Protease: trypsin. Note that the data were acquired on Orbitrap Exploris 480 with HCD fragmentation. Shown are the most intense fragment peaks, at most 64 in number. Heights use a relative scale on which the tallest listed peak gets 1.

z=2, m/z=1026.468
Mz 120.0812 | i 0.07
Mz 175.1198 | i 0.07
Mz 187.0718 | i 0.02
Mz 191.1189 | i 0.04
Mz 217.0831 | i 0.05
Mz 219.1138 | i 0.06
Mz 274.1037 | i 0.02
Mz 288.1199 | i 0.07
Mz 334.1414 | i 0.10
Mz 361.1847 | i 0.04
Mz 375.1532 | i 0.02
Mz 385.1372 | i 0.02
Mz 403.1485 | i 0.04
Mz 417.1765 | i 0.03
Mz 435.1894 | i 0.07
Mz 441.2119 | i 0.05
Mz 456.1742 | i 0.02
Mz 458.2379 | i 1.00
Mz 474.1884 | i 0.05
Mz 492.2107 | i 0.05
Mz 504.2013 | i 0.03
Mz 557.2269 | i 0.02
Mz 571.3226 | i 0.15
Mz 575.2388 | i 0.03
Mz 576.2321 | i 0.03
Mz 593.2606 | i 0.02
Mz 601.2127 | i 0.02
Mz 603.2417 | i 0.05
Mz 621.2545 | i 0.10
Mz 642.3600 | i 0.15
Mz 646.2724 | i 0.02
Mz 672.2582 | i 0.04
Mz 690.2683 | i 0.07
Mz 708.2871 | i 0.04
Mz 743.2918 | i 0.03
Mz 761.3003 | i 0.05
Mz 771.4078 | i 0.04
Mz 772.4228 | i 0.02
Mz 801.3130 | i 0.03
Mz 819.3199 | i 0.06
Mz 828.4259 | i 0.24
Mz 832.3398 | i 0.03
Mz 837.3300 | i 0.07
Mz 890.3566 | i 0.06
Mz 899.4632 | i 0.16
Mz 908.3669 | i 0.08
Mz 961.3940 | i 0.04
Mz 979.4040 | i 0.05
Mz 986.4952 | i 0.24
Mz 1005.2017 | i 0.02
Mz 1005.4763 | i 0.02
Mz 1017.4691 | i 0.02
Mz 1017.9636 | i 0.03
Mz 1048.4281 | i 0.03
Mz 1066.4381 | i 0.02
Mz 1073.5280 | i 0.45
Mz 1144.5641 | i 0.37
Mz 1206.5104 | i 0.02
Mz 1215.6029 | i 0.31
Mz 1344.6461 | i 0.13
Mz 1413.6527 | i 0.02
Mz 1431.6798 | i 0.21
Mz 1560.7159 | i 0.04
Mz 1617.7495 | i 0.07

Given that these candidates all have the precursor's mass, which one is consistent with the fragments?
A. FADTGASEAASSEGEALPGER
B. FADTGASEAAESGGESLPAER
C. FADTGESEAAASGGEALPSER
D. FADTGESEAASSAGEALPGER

Answer: D, FADTGESEAASSAGEALPGER. Matched b and y ions stand at 13 for A, 7 for B, 17 for C and 26 for D.

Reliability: 99%
Labelled peaks:
175.1198 → y1
361.1847 → y3
458.2379 → y4
571.3226 → y5
642.3600 → y6
771.4078 → y7
828.4259 → y8
899.4632 → y9
986.4952 → y10
1073.5280 → y11
1144.5641 → y12
1215.6029 → y13
1344.6461 → y14
1431.6798 → y15
1560.7159 → y16
1617.7495 → y17
219.1138 → b2
334.1414 → b3
435.1894 → b4
492.2107 → b5
621.2545 → b6
708.2871 → b7
837.3300 → b8
908.3669 → b9
979.4040 → b10
1066.4381 → b11
441.2119 → y4-NH3
417.1765 → b4-H2O
603.2417 → b6-H2O
819.3199 → b8-H2O
890.3566 → b9-H2O
961.3940 → b10-H2O
1048.4281 → b11-H2O
191.1189 → a2
593.2606 → a6
1017.4691 → precursor-H2O 2+
187.0718 → int AD
217.0831 → int DT
274.1037 → int DTG
288.1199 → int ADT
375.1532 → int TGES
403.1485 → int DTGE
120.0812 → immonium F
1017.9636 → precursor-H2O 2+ 13C